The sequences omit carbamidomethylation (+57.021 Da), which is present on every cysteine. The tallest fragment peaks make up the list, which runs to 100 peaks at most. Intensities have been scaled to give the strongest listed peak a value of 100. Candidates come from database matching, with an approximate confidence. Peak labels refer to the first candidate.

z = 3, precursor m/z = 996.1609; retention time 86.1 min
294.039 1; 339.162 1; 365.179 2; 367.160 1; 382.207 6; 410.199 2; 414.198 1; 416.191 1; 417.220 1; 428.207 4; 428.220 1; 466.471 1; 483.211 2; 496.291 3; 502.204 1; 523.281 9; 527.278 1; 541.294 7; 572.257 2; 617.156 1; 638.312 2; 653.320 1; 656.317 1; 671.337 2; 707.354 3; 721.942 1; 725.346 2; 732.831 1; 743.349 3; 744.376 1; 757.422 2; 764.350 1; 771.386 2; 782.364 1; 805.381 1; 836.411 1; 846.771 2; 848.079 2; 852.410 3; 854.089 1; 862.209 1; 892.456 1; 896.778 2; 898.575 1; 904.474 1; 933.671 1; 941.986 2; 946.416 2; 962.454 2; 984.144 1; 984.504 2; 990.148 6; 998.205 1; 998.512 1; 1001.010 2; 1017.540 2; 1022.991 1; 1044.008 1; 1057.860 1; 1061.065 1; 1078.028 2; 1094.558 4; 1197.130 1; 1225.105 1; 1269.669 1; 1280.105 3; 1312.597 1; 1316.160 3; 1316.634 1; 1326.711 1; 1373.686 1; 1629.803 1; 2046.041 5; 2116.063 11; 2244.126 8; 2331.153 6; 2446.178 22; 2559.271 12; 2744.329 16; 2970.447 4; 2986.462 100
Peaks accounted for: 671.337 y13++ | 2116.063 y20+ | 2244.126 y22+ +GA | 2331.153 y23+ +S | 2446.178 y24+ +D | 2559.271 y25+ +I | 2744.329 y28+ +GGA | 428.220 b5+ | 541.294 b6+ +I | 656.317 b7+ +D | 743.349 b8+ +S | 998.512 y10-H2O+ | 339.162 b4-H2O+ | 410.199 b5-H2O+ | 523.281 b6-H2O+ | 638.312 b7-H2O+ | 725.346 b8-H2O+ | 782.364 b9-H2O+ | 1312.597 b27-H2O++ | 990.148 precursor-H2O+++ | 2986.462 precursor+
Assignment: ELGGAIDSGAAYVLEQATSHIGNSTQAAVR
Conf.: toss-up, 60%

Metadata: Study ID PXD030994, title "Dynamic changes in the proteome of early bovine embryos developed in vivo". The sample comes from Bos taurus. The digesting enzyme was trypsin. MS used: timsTOF Pro.